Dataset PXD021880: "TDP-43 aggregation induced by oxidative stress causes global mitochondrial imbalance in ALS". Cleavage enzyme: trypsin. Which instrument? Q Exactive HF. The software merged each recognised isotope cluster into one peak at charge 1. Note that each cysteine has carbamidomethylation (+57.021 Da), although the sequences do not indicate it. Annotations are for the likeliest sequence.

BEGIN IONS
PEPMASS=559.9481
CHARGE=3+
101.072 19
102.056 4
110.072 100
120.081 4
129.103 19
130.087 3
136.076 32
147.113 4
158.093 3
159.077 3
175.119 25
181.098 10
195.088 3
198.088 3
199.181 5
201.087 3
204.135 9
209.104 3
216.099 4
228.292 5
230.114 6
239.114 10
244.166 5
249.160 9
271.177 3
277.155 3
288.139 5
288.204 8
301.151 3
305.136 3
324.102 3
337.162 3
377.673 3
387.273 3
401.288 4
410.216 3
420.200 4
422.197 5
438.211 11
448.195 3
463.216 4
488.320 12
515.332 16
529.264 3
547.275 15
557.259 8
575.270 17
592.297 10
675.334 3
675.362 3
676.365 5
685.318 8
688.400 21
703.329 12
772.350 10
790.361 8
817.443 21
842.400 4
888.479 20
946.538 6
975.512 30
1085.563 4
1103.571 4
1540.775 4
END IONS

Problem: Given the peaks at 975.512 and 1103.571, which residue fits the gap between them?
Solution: The separation is 128.059, consistent with glutamine (Q) at residue mass 128.059.

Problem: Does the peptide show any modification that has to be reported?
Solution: None.

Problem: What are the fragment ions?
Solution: 175.119 y1 +R | 288.204 y2 +L | 401.288 y3 +L | 488.320 y4 +S | 688.400 y6 +EA | 817.443 y7 +E | 888.479 y8 +A | 975.512 y9 +S | 1103.571 y10 +Q | 1540.775 y14 | 239.114 b2 +HT | 438.211 b4 +QA | 575.270 b5 +H | 288.139 b5^2 | 703.329 b6 +Q | 790.361 b7 +S | 158.093 y1-17 | 271.177 y2-17 | 1085.563 y10-18 | 420.200 b4-18 | 557.259 b5-18 | 685.318 b6-18 | 772.350 b7-18 | 422.197 b8-18^2 | 410.216 a4 | 547.275 a5 | 675.334 a6 | 159.077 int(SA) | 198.088 int(QS-18) | 201.087 int(AE) | 209.104 int(AH) | 216.099 int(QS) | 230.114 int(TQ) | 301.151 int(TQA) | 337.162 int(QAH) | 101.072 immonium Q | 102.056 immonium E | 110.072 immonium H

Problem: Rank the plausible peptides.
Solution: HTQAHQSAEEASLLR
Confidence in the match: confident

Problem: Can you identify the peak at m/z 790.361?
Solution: m/z 790.361: b7, the first 7 residues (HTQAHQS), charge 1+.

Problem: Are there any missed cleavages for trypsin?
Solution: Count: 0.

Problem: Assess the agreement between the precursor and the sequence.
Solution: The calculated m/z is 559.9483, so the error is -0.3 ppm.

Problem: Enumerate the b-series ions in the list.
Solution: b2, b4, b5, b6 and b7.